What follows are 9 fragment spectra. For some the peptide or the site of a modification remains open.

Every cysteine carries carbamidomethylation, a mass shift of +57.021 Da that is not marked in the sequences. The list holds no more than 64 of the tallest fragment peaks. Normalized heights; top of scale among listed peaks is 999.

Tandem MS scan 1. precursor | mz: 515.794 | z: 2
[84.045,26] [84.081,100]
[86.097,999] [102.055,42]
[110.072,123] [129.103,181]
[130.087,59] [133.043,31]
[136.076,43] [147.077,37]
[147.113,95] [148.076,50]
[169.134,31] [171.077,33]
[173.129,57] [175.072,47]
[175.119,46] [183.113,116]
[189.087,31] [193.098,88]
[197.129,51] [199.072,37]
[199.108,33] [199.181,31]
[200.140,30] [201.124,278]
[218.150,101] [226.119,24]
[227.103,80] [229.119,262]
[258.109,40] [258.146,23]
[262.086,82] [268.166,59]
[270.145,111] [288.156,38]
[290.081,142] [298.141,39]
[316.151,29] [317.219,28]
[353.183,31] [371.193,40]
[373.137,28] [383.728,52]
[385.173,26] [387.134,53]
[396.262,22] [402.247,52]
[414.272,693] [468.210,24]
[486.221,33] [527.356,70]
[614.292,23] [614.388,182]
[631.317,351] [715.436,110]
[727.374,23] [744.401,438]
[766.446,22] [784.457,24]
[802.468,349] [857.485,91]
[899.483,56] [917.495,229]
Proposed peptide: IN[Deamidated]IKDEIGK 99%
Peak identities: {"86.097": "Imm-L/I", "802.468": "y7", "201.124": "a2", "229.119": "b2", "917.495": "y8", "129.103": "y1-H2O", "84.081": "Imm-K-NH3", "147.113": "y1", "130.087": "y1-NH3", "899.483": "y8-H2O", "102.055": "Imm-E", "317.219": "y3", "84.045": "Imm-E-H2O", "784.457": "y7-H2O"}

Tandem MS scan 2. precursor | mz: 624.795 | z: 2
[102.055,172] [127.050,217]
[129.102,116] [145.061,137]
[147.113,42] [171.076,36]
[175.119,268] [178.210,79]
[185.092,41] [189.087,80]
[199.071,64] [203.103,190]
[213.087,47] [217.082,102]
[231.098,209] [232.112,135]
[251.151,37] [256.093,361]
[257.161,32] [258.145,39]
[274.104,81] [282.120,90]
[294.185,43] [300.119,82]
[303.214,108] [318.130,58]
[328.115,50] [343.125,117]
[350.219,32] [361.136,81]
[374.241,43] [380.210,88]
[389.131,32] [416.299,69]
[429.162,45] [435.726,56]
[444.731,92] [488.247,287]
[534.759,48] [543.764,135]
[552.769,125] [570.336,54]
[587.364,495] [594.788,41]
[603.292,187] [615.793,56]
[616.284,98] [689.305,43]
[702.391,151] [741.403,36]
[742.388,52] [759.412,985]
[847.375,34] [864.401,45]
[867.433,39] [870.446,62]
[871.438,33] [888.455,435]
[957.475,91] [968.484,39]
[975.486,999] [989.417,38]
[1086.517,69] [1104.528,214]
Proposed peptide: [Acetyl]-TESEGDGNIKR with an M+1 precursor 90%
Peak identities: {"975.486": "y9", "759.412": "y7", "587.364": "y5", "888.455": "y8", "256.093": "int SEG-H2O", "488.247": "y9++", "175.119": "y1", "1104.528": "y10", "102.055": "Imm-E", "702.391": "y6", "543.764": "y10-H2O++", "552.769": "y10++", "303.214": "y2", "217.082": "int ES", "444.731": "y8++", "957.475": "y9-H2O", "380.210": "y7++", "274.104": "int SEG", "189.087": "int ES-CO", "1086.517": "y10-H2O", "416.299": "y3", "199.071": "int ES-H2O", "870.446": "y8-H2O", "435.726": "y8-H2O++", "570.336": "y5-NH3", "742.388": "y7-NH3", "294.185": "y5++", "741.403": "y7-H2O", "871.438": "y8-H2O isotope", "389.131": "int SEGD"}

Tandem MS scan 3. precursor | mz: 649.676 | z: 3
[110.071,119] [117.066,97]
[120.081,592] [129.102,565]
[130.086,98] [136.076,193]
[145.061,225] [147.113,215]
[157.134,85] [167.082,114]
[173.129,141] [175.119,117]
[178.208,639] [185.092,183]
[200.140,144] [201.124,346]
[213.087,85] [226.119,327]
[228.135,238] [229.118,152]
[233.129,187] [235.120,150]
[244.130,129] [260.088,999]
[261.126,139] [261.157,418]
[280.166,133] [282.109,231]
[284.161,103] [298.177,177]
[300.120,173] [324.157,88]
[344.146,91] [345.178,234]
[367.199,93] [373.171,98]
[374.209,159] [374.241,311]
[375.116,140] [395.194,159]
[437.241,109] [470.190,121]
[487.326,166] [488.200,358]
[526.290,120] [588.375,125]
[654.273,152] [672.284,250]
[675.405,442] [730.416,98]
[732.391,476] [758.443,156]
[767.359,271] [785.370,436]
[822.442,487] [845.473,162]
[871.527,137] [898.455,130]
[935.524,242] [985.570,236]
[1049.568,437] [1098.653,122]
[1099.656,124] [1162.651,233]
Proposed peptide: SGDIDPSIINLM[Oxidation]STILNK 99%
Peak identities: {"260.088": "b3", "129.102": "y1-H2O", "822.442": "y7", "675.405": "y6", "1049.568": "y9", "785.370": "b8", "261.157": "y2", "488.200": "b5", "201.124": "int SI", "374.241": "y3", "767.359": "b8-H2O", "672.284": "b7", "935.524": "y8", "228.135": "int IN", "985.570": "y9-CH4SO", "345.178": "a4", "1162.651": "y10", "282.109": "int DPS-H2O", "145.061": "b2", "147.113": "y1", "233.129": "int LM[Oxidation]-CO", "185.092": "int PS", "298.177": "int PSI", "300.120": "int DPS", "487.326": "y4", "758.443": "y7-CH4SO", "229.118": "int DI", "654.273": "b7-H2O", "200.140": "int IN-CO", "173.129": "int SI-CO", "261.126": "int LM[Oxidation]", "871.527": "y8-CH4SO", "280.166": "int PSI-H2O", "898.455": "b9", "244.130": "y2-NH3", "588.375": "y5", "1099.656": "y10-CH4SO isotope", "1098.653": "y10-CH4SO", "470.190": "b5-H2O", "167.082": "int PS-H2O", "130.086": "y1-NH3", "730.416": "y13++", "373.171": "b4", "117.066": "a2", "344.146": "int DID", "213.087": "int DP"}

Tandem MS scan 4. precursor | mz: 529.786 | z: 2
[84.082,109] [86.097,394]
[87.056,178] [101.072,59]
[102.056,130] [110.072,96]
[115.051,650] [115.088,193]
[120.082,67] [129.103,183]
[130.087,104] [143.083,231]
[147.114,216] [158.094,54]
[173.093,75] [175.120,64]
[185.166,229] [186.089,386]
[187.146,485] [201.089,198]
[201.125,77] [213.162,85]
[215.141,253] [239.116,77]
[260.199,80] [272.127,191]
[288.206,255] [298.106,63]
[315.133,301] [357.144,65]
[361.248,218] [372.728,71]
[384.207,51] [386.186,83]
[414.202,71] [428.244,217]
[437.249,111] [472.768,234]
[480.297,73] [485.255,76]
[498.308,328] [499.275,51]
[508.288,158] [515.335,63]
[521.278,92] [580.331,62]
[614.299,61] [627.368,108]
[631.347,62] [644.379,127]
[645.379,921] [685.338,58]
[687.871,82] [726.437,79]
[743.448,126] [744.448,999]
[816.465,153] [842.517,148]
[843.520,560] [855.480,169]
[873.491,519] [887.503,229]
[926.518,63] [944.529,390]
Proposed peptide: [Acetyl]-AAEVFHTLK with an M+1 precursor 90%
Peak identities: {"744.448": "y6", "645.379": "y5", "873.491": "y7", "187.146": "int TL-CO", "86.097": "Imm-L/I", "944.529": "y8", "498.308": "y4", "215.141": "int TL", "472.768": "y8++", "361.248": "y3", "428.244": "y7-H2O++", "147.114": "y1", "201.089": "int AE", "129.103": "y1-H2O", "855.480": "y7-H2O", "102.056": "Imm-E", "437.249": "y7++", "84.082": "Imm-K-NH3", "627.368": "y5-H2O", "130.087": "y1-NH3", "110.072": "Imm-H", "386.186": "int FHT", "260.199": "y2", "726.437": "y6-H2O", "239.116": "int HT", "485.255": "int VFHT", "173.093": "int AE-CO", "480.297": "y4-H2O", "372.728": "y6++", "120.082": "Imm-F", "926.518": "y8-H2O", "384.207": "int VFH", "499.275": "int FHTL"}

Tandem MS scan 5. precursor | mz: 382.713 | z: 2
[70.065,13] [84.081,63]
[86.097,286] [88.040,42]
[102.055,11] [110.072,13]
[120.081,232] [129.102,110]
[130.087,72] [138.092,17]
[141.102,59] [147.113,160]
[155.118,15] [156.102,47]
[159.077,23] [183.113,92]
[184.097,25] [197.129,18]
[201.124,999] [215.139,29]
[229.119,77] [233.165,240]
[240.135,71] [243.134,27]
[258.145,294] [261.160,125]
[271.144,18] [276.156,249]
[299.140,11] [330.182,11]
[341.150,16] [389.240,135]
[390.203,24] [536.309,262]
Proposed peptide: not identified

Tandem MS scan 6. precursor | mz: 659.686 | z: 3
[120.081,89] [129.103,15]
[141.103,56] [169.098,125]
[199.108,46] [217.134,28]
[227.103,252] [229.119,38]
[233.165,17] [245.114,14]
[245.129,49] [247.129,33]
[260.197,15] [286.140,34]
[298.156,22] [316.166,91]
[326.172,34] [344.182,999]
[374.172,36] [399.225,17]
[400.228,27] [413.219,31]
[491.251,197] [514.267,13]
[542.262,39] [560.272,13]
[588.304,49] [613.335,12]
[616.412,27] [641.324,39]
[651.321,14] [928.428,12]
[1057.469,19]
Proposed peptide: no peptide assigned

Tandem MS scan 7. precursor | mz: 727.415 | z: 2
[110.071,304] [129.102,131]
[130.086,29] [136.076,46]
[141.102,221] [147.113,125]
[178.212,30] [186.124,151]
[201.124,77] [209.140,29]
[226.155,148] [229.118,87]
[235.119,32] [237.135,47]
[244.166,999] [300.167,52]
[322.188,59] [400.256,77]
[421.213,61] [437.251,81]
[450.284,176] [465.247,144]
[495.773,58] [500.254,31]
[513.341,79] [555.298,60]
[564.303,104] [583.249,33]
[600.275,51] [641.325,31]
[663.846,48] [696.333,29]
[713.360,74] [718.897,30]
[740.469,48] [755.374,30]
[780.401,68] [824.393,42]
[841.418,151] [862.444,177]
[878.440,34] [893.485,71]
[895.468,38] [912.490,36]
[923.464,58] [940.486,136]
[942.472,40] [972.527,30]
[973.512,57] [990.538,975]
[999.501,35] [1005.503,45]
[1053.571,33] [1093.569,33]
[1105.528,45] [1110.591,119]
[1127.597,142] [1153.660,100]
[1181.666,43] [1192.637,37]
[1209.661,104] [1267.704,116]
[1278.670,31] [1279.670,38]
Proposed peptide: not identified

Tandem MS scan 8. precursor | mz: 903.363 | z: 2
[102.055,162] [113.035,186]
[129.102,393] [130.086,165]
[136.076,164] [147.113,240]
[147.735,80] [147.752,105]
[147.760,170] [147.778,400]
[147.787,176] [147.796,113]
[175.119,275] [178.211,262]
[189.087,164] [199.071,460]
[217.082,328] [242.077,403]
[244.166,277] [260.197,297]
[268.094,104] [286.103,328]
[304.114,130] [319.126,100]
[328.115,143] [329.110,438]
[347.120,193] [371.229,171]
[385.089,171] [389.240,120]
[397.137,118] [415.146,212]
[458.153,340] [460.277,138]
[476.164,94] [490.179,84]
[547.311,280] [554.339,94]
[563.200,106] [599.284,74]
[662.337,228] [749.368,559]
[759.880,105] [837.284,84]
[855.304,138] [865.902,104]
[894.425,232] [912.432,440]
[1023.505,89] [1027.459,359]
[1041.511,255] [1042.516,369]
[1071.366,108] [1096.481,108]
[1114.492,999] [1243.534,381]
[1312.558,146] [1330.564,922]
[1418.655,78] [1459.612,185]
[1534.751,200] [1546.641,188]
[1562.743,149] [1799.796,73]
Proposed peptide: [Acetyl]-SESESESDYSDSAEIK with an M+1 precursor 90%
Peak identities: {"1114.492": "y10", "1330.564": "y12", "749.368": "y7", "199.071": "int ES-H2O", "912.432": "y8", "129.102": "y1-H2O", "1243.534": "y11", "1027.459": "y9", "217.082": "int ES", "286.103": "int SES-H2O", "260.197": "y2", "547.311": "y5", "147.113": "y1", "894.425": "y8-H2O", "662.337": "y6", "1546.641": "y14", "1459.612": "y13", "371.229": "y3-H2O", "130.086": "y1-NH3", "136.076": "Imm-Y", "189.087": "int ES-CO", "102.055": "a1", "1312.558": "y12-H2O", "328.115": "b3-H2O", "460.277": "y4", "304.114": "int SES", "389.240": "y3", "1096.481": "y10-H2O"}

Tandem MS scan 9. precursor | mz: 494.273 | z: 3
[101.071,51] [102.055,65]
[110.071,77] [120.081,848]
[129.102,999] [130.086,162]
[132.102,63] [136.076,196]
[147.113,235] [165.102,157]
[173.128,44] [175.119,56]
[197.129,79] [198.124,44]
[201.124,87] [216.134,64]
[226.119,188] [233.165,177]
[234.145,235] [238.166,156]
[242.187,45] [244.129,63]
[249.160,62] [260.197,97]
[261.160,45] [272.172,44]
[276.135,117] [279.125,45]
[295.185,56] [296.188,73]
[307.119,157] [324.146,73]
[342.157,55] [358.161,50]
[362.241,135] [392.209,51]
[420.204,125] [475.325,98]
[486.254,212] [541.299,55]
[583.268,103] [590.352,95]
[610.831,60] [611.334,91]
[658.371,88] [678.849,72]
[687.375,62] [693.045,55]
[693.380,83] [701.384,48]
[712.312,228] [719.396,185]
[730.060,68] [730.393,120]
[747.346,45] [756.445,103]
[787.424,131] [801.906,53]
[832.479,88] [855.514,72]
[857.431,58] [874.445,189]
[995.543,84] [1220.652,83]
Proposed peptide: no confident match

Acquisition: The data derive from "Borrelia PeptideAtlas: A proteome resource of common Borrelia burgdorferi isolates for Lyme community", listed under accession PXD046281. Organism of origin: Borreliella burgdorferi. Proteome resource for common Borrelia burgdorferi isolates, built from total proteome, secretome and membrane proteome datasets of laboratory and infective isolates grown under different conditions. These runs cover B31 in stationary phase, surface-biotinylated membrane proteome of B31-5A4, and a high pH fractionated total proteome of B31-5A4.